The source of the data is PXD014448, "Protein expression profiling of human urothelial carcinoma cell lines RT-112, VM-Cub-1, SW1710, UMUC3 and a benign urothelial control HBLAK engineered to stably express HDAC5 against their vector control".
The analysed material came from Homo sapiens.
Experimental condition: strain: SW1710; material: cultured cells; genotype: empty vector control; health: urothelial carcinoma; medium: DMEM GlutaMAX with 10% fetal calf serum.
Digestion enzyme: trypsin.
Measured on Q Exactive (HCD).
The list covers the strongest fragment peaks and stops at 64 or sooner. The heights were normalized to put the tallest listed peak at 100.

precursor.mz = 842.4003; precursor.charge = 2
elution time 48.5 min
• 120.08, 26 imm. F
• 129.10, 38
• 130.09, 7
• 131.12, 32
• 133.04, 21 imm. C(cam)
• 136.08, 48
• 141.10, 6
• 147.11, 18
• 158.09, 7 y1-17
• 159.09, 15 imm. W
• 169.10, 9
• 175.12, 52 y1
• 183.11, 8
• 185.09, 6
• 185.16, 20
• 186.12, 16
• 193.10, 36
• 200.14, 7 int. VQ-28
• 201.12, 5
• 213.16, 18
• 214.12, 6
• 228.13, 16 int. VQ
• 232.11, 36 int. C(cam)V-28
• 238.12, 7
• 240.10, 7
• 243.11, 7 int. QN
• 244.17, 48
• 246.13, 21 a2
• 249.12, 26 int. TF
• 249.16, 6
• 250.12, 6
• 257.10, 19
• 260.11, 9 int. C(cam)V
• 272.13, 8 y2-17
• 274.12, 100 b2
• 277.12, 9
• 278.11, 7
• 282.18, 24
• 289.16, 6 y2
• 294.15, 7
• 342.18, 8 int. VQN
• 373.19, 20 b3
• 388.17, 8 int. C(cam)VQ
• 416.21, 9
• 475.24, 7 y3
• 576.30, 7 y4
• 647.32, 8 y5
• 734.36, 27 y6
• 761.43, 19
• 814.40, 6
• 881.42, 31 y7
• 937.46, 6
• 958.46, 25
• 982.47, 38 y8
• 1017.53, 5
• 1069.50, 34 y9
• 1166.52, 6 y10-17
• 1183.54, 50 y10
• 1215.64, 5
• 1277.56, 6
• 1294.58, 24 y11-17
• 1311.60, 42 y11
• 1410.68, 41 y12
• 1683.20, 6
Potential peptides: {"IC(cam)VQNSTFSATWNR": "very strong, 99%"}
PTMs: carbamidomethylation on C2; Molecular formula: C72H110N22O23S; Calculated mass: 1682.7835 Da; Matched intensity: 59%; Backbone bonds with an ion: 12 of 13; Source protein: Large ribosomal subunit protein mL37 (MRPL37, Q9BZE1); Protein positions: 202-215; Protein's organism: Homo sapiens; Measured neutral mass: 1682.786 Da